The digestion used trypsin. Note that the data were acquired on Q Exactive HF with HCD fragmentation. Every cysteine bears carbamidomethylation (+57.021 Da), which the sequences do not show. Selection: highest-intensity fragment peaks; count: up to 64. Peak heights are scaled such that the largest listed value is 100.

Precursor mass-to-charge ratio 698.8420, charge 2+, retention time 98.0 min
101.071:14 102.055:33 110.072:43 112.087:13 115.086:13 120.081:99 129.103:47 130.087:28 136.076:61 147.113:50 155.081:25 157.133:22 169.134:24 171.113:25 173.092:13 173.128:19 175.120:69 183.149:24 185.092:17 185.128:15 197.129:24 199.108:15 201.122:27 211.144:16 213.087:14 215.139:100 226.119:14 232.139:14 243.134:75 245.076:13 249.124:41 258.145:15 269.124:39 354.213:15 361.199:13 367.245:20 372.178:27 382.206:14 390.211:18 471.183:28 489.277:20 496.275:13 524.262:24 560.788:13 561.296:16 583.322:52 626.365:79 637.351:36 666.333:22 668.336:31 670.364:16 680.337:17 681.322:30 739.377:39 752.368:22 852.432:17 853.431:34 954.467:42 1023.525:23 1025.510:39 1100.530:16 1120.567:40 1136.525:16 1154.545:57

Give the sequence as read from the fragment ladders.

The precursor ion at m/z 698.8420 carries charge 2+, so its neutral mass is 1395.669 Da.

y series from the C-terminal end, starting value H2O + H+ (19.018):
y1 175.120: +156.102 = R
y2 361.199: +186.079 = W
y3 524.262: +163.063 = Y
y4 637.351: +113.089 = L/I
y5 752.368: +115.017 = D
y6 853.431: +101.063 = T
y7 954.467: +101.036 = T
y8 1025.510: +71.043 = A
y9 1154.545: +129.035 = E
Final y -> MH+: 242.13 = a gap that may be E + L/I, or K + N (this step gives no order)

b series, read from the N-terminus, starting from a proton (1.007):
b2 243.134: +242.127 = a gap that may be E + L/I, or K + N (this step gives no order)
b3 372.178: +129.044 = E

Putting the steps together: (242.127 Da)EATTDLYWR. This is not a full sequence. L is written for L/I.

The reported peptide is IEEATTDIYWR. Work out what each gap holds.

242.127: IE, 242.127 by calculation
Total: 1395.667 Da calculated, 1395.669 Da from the precursor.

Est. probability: 99%
Identified fragments: 175.120 y1 +R, 361.199 y2 +W, 524.262 y3 +Y, 637.351 y4 +I, 752.368 y5 +D, 853.431 y6 +T, 954.467 y7 +T, 1025.510 y8 +A, 1154.545 y9 +E, 243.134 b2 +IE, 372.178 b3 +E, 1136.525 y9-H2O, 215.139 a2, 102.055 immonium E, 112.087 immonium R-NH3, 136.076 immonium Y